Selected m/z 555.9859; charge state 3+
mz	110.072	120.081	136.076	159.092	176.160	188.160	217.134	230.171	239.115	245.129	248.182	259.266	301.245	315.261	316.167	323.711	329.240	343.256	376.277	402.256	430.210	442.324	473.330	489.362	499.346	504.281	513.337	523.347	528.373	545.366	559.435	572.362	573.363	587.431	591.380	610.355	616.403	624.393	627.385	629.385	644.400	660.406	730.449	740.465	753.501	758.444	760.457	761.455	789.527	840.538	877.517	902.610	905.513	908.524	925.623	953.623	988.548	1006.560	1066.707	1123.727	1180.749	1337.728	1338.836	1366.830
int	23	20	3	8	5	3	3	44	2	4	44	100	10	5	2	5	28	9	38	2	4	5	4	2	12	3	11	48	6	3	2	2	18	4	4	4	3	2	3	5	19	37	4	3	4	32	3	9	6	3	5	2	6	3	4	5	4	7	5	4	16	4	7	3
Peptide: [+229.1629]-VPFANFTHFK[+229.1629] - secure
Monoisotopic mass: 1664.9444 Da; Precursor error: -5.1 ppm; Explained intensity: 54%; Organism: Bacillus subtilis; Precursor neutral mass: 1664.936 Da; Residues whose order the peaks leave open: P2-F3
Labelled peaks:
m/z 110.072: imm. H
m/z 120.081: imm. F
m/z 217.134: int(PF-CO)
m/z 230.171: cleaved tag
m/z 239.115: int(TH)
m/z 245.129: int(PF)
m/z 301.245: a1
m/z 316.167: int(PFA)
m/z 329.240: b1
m/z 376.277: y1
m/z 430.210: int(PFAN)
m/z 523.347: y2
m/z 545.366: a3
m/z 573.363: b3
m/z 616.403: a4
m/z 644.400: b4
m/z 660.406: y3
m/z 730.449: a5
m/z 758.444: b5
m/z 761.455: y4
m/z 877.517: a6
m/z 905.513: b6
m/z 908.524: y5
m/z 988.548: b7-H2O
m/z 1006.560: b7
m/z 1337.728: y9

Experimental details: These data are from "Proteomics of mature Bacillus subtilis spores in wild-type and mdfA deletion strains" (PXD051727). The sample comes from Bacillus subtilis PY79. Sample conditions: strain: PY79; material: mature spores; extract: high pH reversed-phase peptide fraction; fraction: 8. The proteins were cleaved with trypsin. The data come from Orbitrap Fusion.